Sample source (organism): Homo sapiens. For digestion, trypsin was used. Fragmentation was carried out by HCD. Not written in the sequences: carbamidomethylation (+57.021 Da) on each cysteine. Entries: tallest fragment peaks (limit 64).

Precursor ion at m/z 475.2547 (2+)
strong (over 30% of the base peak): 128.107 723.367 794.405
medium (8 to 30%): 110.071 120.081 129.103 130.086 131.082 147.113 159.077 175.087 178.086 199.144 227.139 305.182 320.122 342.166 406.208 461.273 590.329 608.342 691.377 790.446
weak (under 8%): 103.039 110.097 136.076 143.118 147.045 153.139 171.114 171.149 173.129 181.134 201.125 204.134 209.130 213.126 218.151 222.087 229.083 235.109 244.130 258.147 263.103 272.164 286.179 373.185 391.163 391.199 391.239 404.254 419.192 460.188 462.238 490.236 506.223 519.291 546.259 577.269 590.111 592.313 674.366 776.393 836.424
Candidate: [Acetyl]-LADFGVSAK
Chance of being right: 99%
Next best: none close
Modified residues: acetylation on the N-terminus; Calculated monoisotopic mass: 948.4916 Da; Precursor mass error: +3.4 ppm; Explained intensity: 73%; Backbone bonds with an ion: 8 of 8; Stretches of unproven order: none
Marked peaks: 120.081 = F immonium, 128.107 = a1, 129.103 = y1-H2O, 130.086 = y1-NH3, 131.082 = int(SA-CO), 147.113 = y1, 159.077 = int(SA), 199.144 = a2, 201.125 = y2-NH3, 209.130 = b2-H2O, 218.151 = y2, 227.139 = b2, 235.109 = int(DF-CO), 244.130 = int(GVS), 258.147 = int(VSA), 263.103 = int(DF), 305.182 = y3, 320.122 = int(DFG), 342.166 = b3, 391.163 = int(ADFG), 391.199 = int(FGVS), 404.254 = y4, 419.192 = int(DFGV), 461.273 = y5, 546.259 = b5, 590.329 = y6-H2O, 608.342 = y6, 723.367 = y7, 776.393 = y8-H2O, 794.405 = y8